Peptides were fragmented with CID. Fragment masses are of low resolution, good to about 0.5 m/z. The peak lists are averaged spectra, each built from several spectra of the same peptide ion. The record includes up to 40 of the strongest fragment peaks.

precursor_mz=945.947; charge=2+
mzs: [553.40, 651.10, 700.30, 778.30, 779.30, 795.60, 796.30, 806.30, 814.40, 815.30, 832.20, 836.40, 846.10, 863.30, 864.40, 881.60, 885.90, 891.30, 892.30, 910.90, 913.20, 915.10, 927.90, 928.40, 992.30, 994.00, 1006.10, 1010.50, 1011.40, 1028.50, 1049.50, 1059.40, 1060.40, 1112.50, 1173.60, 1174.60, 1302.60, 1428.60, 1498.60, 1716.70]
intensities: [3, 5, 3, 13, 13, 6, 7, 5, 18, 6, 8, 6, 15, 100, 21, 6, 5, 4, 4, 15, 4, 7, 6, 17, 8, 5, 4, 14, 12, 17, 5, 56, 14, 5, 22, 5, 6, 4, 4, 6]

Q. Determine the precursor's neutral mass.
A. M = (m/z − 1.00728) × 2 = 1889.879 Da.

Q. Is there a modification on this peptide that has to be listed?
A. Modifications to report: none.

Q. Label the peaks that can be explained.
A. 651.10: y5, 863.30: y7, 1059.40: y9, 1173.60: y10, 1302.60: y11, 795.60: y13^2, 846.10: y14^2, 832.20: b7, 1028.50: b9, 1498.60: b13, 1716.70: b15, 700.30: b6-H2O, 814.40: b7-H2O, 1010.50: b9-H2O, 864.40: y7 M+1, 1060.40: y9 M+1, 1174.60: y10 M+1

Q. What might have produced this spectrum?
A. SLTWTENPVPDEEAFR, firm, 99%

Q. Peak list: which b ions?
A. b7, b9, b13 and b15.

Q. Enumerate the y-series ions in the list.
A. y5, y7, y9, y10, y11, y13 and y14.